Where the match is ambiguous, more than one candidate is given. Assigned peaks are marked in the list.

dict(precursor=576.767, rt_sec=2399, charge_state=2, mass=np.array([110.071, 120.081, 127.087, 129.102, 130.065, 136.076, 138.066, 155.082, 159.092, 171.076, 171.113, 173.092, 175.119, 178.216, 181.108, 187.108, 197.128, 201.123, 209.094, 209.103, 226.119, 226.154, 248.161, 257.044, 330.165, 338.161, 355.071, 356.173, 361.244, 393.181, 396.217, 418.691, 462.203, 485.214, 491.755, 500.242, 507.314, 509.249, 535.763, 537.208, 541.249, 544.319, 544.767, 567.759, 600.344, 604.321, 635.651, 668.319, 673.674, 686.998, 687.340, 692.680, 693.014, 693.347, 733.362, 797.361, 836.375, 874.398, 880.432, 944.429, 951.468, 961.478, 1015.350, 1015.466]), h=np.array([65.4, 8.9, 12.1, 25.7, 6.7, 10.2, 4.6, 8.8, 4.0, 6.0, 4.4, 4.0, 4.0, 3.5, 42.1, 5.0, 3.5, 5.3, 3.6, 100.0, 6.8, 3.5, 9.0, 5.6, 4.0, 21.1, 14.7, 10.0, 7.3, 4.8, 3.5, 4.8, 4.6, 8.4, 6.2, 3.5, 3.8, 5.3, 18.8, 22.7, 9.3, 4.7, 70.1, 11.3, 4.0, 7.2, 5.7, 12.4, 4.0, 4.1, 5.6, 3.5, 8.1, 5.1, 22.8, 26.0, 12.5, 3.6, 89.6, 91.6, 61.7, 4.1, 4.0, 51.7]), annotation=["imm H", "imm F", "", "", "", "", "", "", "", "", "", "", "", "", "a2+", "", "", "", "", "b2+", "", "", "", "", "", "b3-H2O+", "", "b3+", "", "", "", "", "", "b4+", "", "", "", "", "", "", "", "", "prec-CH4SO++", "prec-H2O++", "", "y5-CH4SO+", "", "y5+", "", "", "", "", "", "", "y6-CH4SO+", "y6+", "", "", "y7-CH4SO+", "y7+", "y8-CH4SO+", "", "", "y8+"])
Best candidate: HAFEFM[+15.9949]QRA (confidence 0.99)
Mods: oxidation on M6 | Chemical formula: C51H73N15O14S | Share of listed intensity explained: 69% | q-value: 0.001 | Taxon: Homo sapiens

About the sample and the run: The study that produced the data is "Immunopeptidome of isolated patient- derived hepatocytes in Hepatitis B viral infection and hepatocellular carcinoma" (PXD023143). Species: Homo sapiens. Sample conditions: extract: HLA-I bound peptides (immunoprecipitation). Enzyme field: none; sample not digested. The mass spectrometer used was Orbitrap Fusion Lumos, with HCD as the fragmentation method.